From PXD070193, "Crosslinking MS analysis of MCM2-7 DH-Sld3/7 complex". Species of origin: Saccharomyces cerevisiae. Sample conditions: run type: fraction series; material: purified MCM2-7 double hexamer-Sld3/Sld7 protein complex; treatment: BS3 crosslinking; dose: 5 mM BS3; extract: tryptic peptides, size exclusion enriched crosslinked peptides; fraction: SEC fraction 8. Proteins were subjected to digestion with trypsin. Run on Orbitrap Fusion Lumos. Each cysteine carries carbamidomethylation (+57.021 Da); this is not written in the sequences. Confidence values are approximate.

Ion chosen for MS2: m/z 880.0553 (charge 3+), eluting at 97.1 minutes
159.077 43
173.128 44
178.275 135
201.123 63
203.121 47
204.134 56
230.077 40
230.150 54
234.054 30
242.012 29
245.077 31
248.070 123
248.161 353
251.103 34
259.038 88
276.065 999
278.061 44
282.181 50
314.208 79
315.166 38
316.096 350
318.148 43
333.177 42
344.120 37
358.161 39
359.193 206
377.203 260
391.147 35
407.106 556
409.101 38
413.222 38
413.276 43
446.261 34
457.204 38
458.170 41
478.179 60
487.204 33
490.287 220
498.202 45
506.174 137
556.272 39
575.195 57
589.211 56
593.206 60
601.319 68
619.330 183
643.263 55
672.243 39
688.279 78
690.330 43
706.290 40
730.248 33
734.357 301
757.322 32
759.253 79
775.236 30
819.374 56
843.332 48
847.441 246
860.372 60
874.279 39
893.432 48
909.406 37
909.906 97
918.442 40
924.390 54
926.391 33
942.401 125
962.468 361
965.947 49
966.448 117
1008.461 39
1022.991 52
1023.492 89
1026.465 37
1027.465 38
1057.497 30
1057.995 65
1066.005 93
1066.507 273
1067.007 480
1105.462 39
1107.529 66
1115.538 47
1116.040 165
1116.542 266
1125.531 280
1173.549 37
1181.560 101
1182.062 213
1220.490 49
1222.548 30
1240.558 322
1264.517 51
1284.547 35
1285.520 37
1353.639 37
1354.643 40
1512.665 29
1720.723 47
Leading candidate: DCMVSLIVDNNLDYDLDEIETK plus an aluminium ion in place of three protons (+23.958 Da), site not determined (prob. 90%)
From protein: DNA replication licensing factor MCM4 (MCM4, P30665)
Location: 278-299
Organism: Saccharomyces cerevisiae
Peak assignments:
b2+ 276.065
b3+ 407.106
y8+ 962.468
y2+ 248.161
y10+ 1240.558
y6+ 734.357
y9+ 1125.531
y3+ 377.203
y7+ 847.441
y4+ 490.287
y3-H2O+ 359.193
y5+ 619.330
b4+ 506.174
a2+ 248.070
internal SLI 314.208
b6-H2O+ 688.279
y5-H2O+ 601.319
y9-H2O+ 1107.529
y18-H2O++ 1057.995
internal SL 201.123
a4+ 478.179
b5+ 593.206
b5-H2O+ 575.195
b7+ 819.374
y2-H2O+ 230.150
y14+ 1720.723
internal SL-CO 173.128
internal VSLI 413.276
internal MVS 318.148
b6+ 706.290
y11+ M+1 1354.643
b8+ 918.442
internal LDE 358.161
internal NNLD 457.204
b11+ 1285.520
y11+ 1353.639
internal CMV 391.147
internal DEIE 487.204
internal DE 245.077
y10-H2O+ 1222.548